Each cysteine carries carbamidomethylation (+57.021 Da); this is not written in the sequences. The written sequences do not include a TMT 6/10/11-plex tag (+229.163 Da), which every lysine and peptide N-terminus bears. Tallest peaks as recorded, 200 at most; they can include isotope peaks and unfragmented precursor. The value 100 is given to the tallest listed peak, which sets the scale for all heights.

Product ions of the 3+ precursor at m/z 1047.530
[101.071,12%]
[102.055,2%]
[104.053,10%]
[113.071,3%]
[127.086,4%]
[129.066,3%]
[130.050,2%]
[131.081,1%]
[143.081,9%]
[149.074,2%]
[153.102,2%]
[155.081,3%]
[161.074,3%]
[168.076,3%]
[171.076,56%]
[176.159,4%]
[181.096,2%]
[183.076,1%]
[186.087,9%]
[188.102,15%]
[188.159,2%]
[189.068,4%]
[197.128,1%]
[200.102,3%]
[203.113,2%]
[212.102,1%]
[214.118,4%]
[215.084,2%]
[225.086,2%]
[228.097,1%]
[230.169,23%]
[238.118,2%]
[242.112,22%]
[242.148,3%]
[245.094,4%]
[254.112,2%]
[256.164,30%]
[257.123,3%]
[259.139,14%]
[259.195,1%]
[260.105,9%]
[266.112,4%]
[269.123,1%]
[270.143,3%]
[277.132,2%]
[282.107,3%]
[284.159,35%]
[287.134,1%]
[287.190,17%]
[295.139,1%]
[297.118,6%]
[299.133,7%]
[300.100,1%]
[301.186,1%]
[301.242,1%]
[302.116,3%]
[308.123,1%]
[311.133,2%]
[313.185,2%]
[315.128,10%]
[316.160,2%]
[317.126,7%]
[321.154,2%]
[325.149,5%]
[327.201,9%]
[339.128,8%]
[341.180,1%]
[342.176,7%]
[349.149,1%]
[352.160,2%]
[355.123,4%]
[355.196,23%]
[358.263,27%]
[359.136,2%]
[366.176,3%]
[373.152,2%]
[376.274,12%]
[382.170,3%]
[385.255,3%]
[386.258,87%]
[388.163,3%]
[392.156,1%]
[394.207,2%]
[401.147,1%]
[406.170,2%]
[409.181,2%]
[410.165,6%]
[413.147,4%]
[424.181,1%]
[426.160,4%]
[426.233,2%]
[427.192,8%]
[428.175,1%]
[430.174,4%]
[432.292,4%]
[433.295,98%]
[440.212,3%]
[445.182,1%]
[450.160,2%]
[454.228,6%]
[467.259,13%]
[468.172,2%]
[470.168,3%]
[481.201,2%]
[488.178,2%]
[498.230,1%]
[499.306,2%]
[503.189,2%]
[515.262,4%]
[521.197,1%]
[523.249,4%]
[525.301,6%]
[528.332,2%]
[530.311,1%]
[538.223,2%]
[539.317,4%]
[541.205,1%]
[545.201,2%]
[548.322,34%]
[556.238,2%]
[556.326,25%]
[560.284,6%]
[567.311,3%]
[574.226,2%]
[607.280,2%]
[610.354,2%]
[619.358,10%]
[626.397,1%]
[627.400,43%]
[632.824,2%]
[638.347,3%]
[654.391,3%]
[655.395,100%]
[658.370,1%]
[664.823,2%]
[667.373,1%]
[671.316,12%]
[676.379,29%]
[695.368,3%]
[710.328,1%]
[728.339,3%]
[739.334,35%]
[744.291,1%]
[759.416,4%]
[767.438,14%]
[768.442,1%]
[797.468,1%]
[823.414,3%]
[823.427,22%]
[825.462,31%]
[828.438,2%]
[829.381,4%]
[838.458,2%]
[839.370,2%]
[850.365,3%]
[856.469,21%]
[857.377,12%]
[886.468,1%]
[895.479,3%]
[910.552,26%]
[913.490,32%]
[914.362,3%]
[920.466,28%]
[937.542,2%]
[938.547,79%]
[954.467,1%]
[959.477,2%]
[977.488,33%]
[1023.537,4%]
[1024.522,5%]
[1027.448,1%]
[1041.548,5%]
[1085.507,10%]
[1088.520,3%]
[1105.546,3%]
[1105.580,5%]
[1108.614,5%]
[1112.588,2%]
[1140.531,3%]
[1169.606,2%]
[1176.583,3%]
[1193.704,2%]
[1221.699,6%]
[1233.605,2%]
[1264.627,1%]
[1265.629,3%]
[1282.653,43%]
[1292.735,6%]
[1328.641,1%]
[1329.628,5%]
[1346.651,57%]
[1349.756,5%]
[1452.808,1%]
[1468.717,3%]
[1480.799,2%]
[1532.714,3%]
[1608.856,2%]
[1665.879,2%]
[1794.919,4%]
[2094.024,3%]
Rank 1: GVP[+15.9949]GVP[+15.9949]GIP[+15.9949]GLAGMQGEP[+15.9949]GAQGPM[+15.9949]GADGK
Certainty: fair, 70%
Alternatives: GVP[+15.9949]GVP[+15.9949]GIP[+15.9949]GLAGMQGEP[+15.9949]GAQGP[+15.9949]MGADGK (speculative, 5%)
Fragment assignments under the best match: Q immonium (101.071); E immonium (102.055); M immonium (104.053); internal-GP-CO (127.086); internal-AG (129.066); internal-P[+15.9949]G-CO (143.081); internal-GP (155.081); internal-GM-CO (161.074); internal-P[+15.9949]G (171.076); internal-QG (186.087); internal-GM (189.068); internal-AQ (200.102); cleaved tag (230.169); internal-P[+15.9949]GA (242.112); internal-GLA (242.148); internal-PM[+15.9949] (245.094); internal-GAQ (257.123); a1+ (259.195); internal-MQ (260.105); internal-VP[+15.9949]G (270.143); internal-P[+15.9949]GI (284.159); b1+ (287.190); internal-QGE-H2O (297.118); internal-GPM[+15.9949] (302.116); internal-QGE (315.128); internal-GMQ (317.126); internal-GIP[+15.9949]G (341.180); internal-P[+15.9949]GLA (355.196); a2+ (358.263); internal-GPM[+15.9949]G (359.136); internal-PM[+15.9949]GA (373.152); y1+ (376.274); b2+ (386.258); internal-AGMQ (388.163); internal-P[+15.9949]GAQG (427.192); internal-QGEP[+15.9949] (428.175); internal-QGPM[+15.9949] (430.174); y2+ (433.295); internal-P[+15.9949]GVP[+15.9949]G (440.212); internal-P[+15.9949]GIP[+15.9949]G (454.228); internal-PM[+15.9949]GAD (488.178); b3+ (499.306); a4+ (528.332); y3-H2O+ (530.311); internal-PM[+15.9949]GADG (545.201); y3+ (548.322); b4+ (556.326); internal-P[+15.9949]GIP[+15.9949]GL (567.311); y4+ (619.358); a5+ (627.400); b5+ (655.395); y5-H2O+ (658.370); y12-H2O++ (664.823); y5+ (676.379); y6-CH4SO+ (759.416); a7+ (797.468); y6+ (823.414); b7+ (825.462); y7-CH4SO+ (856.469); a8+ (910.552); y8-CH4SO+ (913.490); y7+ (920.466); b8+ (938.547); y8-H2O+ (959.477); y8+ (977.488); y9-CH4SO+ (1041.548); y9-NH3+ (1088.520); y9+ (1105.546); b10+ (1108.614); y10-CH4SO+ (1112.588); y11-CH4SO+ (1169.606); y10+ (1176.583); a11+ (1193.704); b11+ (1221.699); y11+ (1233.605); y12-CH4SO+ (1282.653); b12+ (1292.735); y12-H2O+ (1328.641); y12-NH3+ (1329.628); y12+ (1346.651); b13+ (1349.756); a14+ (1452.808); y14-CH4SO+ (1468.717); b14+ (1480.799); y14+ (1532.714); b15+ (1608.856); b16+ (1665.879); b17+ (1794.919)

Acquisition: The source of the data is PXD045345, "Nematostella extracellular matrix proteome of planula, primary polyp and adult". The sample analysed here came from Nematostella vectensis. Enzyme: trypsin. Spectra were acquired on Q Exactive.